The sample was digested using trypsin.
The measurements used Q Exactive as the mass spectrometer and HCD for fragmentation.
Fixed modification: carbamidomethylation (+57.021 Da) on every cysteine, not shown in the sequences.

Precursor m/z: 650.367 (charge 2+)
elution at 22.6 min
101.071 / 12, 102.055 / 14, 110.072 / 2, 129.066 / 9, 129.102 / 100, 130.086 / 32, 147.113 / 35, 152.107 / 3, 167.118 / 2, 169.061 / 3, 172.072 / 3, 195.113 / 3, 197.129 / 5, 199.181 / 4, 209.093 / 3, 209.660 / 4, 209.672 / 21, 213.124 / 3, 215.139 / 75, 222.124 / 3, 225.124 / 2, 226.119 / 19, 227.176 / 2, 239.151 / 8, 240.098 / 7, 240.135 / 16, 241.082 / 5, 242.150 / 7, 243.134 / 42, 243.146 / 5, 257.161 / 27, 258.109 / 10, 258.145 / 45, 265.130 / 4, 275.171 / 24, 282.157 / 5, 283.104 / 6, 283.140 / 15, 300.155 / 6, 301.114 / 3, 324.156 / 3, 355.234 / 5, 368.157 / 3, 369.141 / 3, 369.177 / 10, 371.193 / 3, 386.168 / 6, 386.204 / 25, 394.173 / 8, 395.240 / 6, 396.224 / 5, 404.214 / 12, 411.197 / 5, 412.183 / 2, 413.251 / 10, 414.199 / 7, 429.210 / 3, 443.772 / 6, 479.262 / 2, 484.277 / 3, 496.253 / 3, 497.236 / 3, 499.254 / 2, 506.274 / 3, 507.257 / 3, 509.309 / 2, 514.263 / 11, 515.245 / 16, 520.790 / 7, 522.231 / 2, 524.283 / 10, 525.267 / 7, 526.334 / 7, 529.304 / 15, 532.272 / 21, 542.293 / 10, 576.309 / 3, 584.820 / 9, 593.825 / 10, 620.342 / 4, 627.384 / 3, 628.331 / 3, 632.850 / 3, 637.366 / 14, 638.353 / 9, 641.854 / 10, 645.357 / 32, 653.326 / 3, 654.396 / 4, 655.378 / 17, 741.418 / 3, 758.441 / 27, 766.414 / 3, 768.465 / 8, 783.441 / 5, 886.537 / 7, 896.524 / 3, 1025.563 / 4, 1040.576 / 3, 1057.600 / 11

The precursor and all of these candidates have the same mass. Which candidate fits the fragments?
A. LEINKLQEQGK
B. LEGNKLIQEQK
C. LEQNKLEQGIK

Choose B, LEGNKLIQEQK.

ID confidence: very high
Annotated peaks:
imm. Q	101.071
imm. E	102.055
y1-H2O	129.102
y1-NH3	130.086
y1	147.113
int. GN	172.072
int. LI-CO	199.181
a2	215.139
b2-H2O	225.124
int. LI	227.176
int. QE-H2O	240.098
int. IQ	242.150
b2	243.134
int. NK	243.146
y2-H2O	257.161
int. QE	258.109
y2-NH3	258.145
y2	275.171
int. EGN-H2O	283.104
b3	300.155
int. EGN	301.114
int. LIQ	355.234
int. QEQ-H2O	368.157
int. IQE	371.193
int. QEQ	386.168
y3-H2O	386.204
y3	404.214
int. GNKL	413.251
b4	414.199
int. EGNK	429.210
y7++	443.772
int. LIQE	484.277
int. IQEQ	499.254
y4-H2O	514.263
y4-NH3	515.245
y9-NH3++	520.790
b5-H2O	524.283
b5-NH3	525.267
y9++	529.304
y4	532.272
b5	542.293
y10-H2O++	584.820
y10++	593.825
a6	627.384
y5-NH3	628.331
b6-H2O	637.366
b6-NH3	638.353
precursor-NH3++	641.854
y5	645.357
b6	655.378
y6-NH3	741.418
y6	758.441
b7	768.465
y7	886.537
b8	896.524
b9	1025.563
y9-NH3	1040.576
y9	1057.600